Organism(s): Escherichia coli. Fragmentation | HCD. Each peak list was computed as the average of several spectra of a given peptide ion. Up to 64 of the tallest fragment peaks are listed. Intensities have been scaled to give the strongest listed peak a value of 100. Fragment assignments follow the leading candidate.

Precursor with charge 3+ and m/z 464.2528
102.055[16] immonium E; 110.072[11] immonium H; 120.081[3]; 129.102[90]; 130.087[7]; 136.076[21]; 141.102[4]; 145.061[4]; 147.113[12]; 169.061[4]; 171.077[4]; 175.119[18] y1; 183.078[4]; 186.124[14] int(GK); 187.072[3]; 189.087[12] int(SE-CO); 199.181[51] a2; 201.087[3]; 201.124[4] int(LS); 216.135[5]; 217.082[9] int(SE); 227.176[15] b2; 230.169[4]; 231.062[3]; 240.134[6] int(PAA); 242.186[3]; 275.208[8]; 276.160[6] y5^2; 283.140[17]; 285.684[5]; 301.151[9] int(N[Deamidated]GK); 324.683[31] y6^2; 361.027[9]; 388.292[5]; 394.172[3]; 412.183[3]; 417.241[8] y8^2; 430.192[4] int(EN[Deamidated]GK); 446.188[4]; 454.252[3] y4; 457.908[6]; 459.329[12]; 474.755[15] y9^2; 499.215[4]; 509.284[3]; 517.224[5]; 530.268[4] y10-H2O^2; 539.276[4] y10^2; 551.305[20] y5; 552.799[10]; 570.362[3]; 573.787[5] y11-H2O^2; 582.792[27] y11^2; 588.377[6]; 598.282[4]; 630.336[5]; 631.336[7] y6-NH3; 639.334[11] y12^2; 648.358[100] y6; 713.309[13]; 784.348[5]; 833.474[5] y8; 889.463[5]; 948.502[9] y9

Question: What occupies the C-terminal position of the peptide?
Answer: R, arginine.

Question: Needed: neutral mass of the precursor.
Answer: 1389.737 Da, where the mass equals 3 times (m/z − 1.00728).

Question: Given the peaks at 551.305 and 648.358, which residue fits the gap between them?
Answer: The residue mass of proline (P) is 97.053, which matches the gap of 97.053.

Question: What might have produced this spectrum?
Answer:
* ILSEN[Deamidated]GKPPAAHR - 0.99